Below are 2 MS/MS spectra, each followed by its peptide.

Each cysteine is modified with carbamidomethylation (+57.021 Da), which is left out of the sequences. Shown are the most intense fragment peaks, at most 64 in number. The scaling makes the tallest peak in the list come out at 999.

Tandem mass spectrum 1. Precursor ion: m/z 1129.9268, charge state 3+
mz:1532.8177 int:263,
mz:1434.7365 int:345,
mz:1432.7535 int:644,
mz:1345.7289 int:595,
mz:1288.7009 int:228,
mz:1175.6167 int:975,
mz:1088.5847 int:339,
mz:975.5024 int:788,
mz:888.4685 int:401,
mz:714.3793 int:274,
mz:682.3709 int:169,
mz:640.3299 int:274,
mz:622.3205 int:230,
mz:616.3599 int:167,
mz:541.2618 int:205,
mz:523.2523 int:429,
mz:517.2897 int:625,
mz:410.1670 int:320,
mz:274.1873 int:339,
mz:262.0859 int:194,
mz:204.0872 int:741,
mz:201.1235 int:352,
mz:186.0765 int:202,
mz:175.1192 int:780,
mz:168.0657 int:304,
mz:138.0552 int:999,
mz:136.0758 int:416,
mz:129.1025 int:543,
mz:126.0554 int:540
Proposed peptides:
1) ESGPGLVKPSQTLSLTCTVSGLSLSSNAVGWVR, 90%
Mods: only the fixed ones
Calculated mass: 3386.7504 Da
Intensity explained: 63%
Cleavages seen: 13 of 32
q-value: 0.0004
Marked peaks: {"175.12": "y1", "274.19": "y2", "517.29": "y4", "616.36": "y5", "888.47": "y8", "975.50": "y9", "1088.58": "y10", "1175.62": "y11", "1288.70": "y12", "1345.73": "y13", "1432.75": "y14", "541.26": "b6", "640.33": "b7", "410.17": "b5-H2O", "523.25": "b6-H2O", "622.32": "b7-H2O", "682.37": "b14-H2O++", "201.12": "int LS", "262.09": "int TC"}

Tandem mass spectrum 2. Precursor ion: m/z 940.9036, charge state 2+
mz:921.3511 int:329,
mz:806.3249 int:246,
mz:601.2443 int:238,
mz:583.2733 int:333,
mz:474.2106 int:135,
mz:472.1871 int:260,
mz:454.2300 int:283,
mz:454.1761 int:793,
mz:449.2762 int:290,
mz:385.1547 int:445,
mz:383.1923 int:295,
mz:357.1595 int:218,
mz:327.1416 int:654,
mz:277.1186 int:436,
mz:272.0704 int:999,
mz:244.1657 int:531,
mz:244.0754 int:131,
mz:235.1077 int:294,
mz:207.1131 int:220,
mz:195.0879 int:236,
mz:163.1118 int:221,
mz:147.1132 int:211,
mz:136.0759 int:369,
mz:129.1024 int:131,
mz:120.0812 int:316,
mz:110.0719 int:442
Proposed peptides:
1) [Gln->pyro-Glu]-QCLSFELVDACTFHGN, 90%
Mods: cyclisation to pyroglutamate on the N-terminus
Calculated mass: 1879.7869 Da
Intensity explained: 71%
Cleavages seen: 7 of 15
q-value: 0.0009
Marked peaks: {"327.14": "y3", "474.21": "y4", "806.32": "y7", "921.35": "y8", "272.07": "b2", "385.15": "b3", "472.19": "b4", "454.18": "b4-H2O", "601.24": "b5-H2O", "244.08": "a2", "357.16": "a3", "195.09": "int HG", "207.11": "int SF-CO", "235.11": "int SF", "277.12": "int FE", "110.07": "immonium H", "120.08": "immonium F"}

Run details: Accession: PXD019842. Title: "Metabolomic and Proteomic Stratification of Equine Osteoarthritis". The origin of the sample is Equus caballus. Experimental condition: material: synovial fluid; extract: native (no depletion). Digest: trypsin. These spectra were measured on Q Exactive.